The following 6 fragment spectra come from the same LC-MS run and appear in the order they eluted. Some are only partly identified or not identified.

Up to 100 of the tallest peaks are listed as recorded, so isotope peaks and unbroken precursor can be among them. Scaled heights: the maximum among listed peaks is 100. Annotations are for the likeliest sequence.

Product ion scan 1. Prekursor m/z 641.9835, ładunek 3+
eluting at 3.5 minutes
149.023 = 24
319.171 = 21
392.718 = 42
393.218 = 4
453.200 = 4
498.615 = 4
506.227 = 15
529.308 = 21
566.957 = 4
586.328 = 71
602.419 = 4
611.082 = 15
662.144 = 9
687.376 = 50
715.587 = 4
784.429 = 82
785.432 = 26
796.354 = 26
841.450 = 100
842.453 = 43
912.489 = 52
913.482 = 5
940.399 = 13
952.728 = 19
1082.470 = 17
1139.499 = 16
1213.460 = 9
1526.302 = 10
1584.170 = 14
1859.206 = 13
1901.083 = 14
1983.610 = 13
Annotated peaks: -
First choice: no confident match

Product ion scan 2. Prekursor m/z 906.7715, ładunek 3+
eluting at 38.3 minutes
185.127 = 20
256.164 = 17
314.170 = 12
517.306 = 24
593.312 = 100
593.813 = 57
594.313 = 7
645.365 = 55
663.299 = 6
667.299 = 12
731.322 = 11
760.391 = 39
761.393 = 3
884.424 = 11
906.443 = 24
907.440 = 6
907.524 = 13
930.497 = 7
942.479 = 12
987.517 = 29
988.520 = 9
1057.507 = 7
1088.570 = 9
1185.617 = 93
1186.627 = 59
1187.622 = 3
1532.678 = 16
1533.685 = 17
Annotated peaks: 517.306 = y5 | 645.365 = y6 | 760.391 = y7 | 185.127 = b2 | 256.164 = b3 | 942.479 = b9 | 1057.507 = b10 | 314.170 = internal EIA | 761.393 = y7 M+1
First choice: LAAAC(cam)VRAEN(deam)EIAGAPTGGM(ox)DQAASLR via the M+1 peak - strong, 90%

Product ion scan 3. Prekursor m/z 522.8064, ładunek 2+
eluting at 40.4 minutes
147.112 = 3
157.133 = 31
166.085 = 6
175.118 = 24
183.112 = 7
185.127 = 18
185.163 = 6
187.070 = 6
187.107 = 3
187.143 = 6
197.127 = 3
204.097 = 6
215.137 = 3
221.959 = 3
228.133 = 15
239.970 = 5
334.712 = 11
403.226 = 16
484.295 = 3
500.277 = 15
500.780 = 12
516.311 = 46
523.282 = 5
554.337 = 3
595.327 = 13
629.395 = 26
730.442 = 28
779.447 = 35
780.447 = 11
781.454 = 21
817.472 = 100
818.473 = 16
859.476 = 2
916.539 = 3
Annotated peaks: 175.118 = y1 | 403.226 = y3 | 516.311 = y4 | 629.395 = y5 | 730.442 = y6 | 817.472 = y7 | 916.539 = y8 | 228.133 = b3 | 187.107 = internal VS | 187.143 = internal TI-CO | 197.127 = internal TI-H2O | 215.137 = internal TI | 818.473 = y7 M+1
First choice: GAVSTILVER - strong, 90%

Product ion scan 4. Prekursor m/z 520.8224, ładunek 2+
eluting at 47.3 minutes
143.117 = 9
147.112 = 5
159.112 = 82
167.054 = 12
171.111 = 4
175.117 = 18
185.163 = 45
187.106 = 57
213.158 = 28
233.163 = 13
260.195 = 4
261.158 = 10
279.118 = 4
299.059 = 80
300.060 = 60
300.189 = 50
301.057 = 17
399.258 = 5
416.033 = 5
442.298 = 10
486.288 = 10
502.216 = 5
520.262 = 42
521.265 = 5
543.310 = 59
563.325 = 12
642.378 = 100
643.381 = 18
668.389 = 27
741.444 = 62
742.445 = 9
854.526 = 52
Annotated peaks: 147.112 = y1 | 260.195 = y2 | 486.288 = y4 | 543.310 = y5 | 642.378 = y6 | 741.444 = y7 | 854.526 = y8 | 187.106 = b2 | 300.189 = b3 | 399.258 = b4 | 159.112 = a2 | 185.163 = internal VI-CO | 213.158 = internal VI | 643.381 = y6 M+1 | 742.445 = y7 M+1
First choice: SVIVVGPQ(deam)LK - very strong, 98%

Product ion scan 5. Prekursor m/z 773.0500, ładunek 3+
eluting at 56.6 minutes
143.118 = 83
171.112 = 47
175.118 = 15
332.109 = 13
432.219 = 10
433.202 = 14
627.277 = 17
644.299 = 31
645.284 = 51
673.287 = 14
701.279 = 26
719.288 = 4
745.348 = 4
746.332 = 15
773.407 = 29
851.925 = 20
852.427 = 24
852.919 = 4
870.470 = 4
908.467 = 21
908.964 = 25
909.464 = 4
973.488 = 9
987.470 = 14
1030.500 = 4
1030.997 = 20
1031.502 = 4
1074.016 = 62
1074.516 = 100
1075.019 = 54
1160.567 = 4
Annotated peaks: 175.118 = y1 | 433.202 = y3 | 645.284 = y5 | 746.332 = y6 | 987.470 = y8 | 851.925 = y14++ | 908.467 = y15++ | 1030.500 = y17++ | 1074.016 = y18++ | 171.112 = b2 | 870.470 = b8 | 627.277 = y5-H2O | 143.118 = a2 | 332.109 = internal SN(deam)E | 852.427 = y14++ M+1 | 908.964 = y15++ M+1 | 909.464 = y15++ M+2 | 1074.516 = y18++ M+1 | 1075.019 = y18++ M+2
First choice: AVSN(deam)EIVRFPTDQLTPDQ(deam)ER - moderate, 80% or AVSN(deam)EIVRFPTDQ(deam)LTPDQER - very weak, 5%

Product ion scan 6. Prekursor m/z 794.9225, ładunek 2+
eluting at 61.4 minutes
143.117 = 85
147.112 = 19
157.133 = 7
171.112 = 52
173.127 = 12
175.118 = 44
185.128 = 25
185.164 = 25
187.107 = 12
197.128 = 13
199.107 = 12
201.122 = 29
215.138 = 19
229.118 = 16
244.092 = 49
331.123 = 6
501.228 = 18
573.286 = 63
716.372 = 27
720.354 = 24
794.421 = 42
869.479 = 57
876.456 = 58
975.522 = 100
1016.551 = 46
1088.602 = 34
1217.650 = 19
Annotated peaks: 573.286 = y5 | 720.354 = y6 | 876.456 = y7 | 975.522 = y8 | 1088.602 = y9 | 1217.650 = y10 | 171.112 = b2 | 501.228 = b5 | 869.479 = b8 | 1016.551 = b9 | 143.117 = a2 | 187.107 = internal VS | 199.107 = internal PT | 244.092 = internal NE | 331.123 = internal SNE
First choice: AVSNEIVRFPTDQL - very strong, 98%

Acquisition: Sample conditions: organism: Homo sapiens; material: dental calculus (ancient). The peptides result from digestion with trypsin. Spectra from Q Exactive HF.